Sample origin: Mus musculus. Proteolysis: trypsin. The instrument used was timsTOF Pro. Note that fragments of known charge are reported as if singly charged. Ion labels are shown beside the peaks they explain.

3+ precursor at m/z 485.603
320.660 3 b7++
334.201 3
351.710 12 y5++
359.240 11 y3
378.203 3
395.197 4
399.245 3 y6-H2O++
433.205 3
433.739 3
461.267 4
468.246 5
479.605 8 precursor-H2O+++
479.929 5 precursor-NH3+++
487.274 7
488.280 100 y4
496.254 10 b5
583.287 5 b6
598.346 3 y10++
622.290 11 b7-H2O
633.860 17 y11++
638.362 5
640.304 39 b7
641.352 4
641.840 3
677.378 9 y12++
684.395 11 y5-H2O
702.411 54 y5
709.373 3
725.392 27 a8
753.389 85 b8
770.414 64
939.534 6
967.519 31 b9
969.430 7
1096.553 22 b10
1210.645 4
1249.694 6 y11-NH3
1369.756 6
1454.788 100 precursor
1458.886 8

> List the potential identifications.
TSAHVSGIK[hydroxyisobutyryl]ELAR
ID confidence: 90%

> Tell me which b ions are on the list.
b5, b6, b7, b8, b9 and b10.

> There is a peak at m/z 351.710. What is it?
That peak, m/z 351.710, is y5++: the last 5 residues (KELAR), charge 2+.

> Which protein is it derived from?
Cohesin subunit SA-1 (Stag1, Q9D3E6), residues 945 to 957.